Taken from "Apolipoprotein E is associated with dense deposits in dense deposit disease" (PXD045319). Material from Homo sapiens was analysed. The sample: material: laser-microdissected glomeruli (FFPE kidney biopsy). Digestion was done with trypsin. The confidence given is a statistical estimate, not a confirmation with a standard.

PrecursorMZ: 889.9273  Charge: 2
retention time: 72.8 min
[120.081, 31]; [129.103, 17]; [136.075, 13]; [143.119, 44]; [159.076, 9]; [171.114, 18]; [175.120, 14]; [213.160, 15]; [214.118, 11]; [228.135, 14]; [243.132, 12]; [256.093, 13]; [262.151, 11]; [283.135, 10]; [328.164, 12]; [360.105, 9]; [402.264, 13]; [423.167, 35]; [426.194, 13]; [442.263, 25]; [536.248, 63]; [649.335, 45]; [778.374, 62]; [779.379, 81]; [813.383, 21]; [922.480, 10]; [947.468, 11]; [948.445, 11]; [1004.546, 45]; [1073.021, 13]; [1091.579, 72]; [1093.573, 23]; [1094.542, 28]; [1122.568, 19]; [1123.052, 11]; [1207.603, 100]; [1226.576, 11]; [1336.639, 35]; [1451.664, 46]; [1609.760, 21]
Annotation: no assignments
Suggested sequence: no confident match
Measured neutral mass: 1777.840 Da